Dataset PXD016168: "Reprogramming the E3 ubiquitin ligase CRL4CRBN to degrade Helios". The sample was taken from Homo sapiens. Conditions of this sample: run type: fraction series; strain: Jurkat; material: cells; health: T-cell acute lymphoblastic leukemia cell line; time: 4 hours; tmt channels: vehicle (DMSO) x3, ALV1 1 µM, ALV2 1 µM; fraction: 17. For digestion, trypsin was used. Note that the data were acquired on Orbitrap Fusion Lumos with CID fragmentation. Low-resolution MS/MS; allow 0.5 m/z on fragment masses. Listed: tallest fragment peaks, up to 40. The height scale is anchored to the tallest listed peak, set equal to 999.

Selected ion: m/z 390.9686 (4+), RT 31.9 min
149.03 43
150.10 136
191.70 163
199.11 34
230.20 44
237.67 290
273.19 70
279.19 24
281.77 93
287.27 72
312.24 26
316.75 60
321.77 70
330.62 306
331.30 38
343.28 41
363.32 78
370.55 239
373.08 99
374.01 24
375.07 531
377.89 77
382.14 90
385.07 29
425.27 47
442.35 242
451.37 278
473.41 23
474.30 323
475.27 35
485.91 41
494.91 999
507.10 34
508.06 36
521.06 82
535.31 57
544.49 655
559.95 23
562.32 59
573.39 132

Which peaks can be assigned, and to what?
312.24 (y2); 425.27 (y3); 562.32 (y4); 281.77 (y4^2); 451.37 (y7^2); 494.91 (y8^2); 544.49 (y9^2); 474.30 (b2); 237.67 (b2^2); 573.39 (b3); 442.35 (y7-H2O^2); 330.62 (y8^3 or b4^2); 475.27 (b2 iso1)

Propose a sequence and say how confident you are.
* (+229.16)-PM(+15.99)VSEPIHIHR (0.98)